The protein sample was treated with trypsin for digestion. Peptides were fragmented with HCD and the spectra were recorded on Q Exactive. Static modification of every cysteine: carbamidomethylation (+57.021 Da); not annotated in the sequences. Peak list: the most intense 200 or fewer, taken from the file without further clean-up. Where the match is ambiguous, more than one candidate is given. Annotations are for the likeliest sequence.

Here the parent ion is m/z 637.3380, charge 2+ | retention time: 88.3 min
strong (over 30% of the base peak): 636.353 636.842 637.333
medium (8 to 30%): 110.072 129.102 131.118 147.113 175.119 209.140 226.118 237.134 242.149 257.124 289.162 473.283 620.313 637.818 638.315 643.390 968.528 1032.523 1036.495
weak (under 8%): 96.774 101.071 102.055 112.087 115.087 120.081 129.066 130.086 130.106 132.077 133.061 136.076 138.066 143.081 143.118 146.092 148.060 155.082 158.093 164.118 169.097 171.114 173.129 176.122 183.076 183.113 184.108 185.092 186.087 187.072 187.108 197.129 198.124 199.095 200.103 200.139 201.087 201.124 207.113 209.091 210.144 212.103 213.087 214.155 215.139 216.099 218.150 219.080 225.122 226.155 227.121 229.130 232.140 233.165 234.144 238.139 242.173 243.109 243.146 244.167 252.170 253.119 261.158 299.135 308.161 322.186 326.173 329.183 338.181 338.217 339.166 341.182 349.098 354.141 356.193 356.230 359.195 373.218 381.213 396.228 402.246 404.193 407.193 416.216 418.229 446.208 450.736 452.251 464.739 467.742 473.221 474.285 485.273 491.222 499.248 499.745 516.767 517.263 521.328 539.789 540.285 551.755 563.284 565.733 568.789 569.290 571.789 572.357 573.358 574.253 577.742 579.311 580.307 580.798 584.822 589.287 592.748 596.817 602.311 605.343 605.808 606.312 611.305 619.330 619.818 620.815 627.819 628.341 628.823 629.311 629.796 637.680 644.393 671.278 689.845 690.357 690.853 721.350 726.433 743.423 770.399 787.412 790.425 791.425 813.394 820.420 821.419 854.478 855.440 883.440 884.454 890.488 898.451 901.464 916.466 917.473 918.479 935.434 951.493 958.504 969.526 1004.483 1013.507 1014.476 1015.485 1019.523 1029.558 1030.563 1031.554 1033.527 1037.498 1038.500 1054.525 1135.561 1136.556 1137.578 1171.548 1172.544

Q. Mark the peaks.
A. 175.12 y(1) +R; 232.14 y(2) +G; 289.16 y(3) +G; 402.25 y(4) +L; 473.28 y(5) +A; 572.36 y(6) +V; 643.39 y(7) +A; 790.43 y(8) +M(+15.99); 918.48 y(9) +Q; 1032.52 y(10) +N; 516.77 y(10)^2; 580.80 y(11)^2 +Q; 242.15 b(2) +LQ; 356.19 b(3) +N; 158.09 y(1)-17; 854.48 y(9)-64; 901.46 y(9)-17; 968.53 y(10)-64; 225.12 b(2)-17; 338.18 b(3)-18; 339.17 b(3)-17; 214.16 a(2); 637.33 precursor^2; 446.21 int. QM(+15.99)AV; 101.07 immonium Q; 112.09 immonium R-17; 176.12 y(1) iso1; 474.29 y(5) iso1; 573.36 y(6) iso1; 644.39 y(7) iso1; 791.43 y(8) iso1; 969.53 y(10)-64 iso1; 1033.53 y(10) iso1

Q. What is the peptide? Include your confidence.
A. LQNQM(+15.99)AVALGGR
Confidence: 99%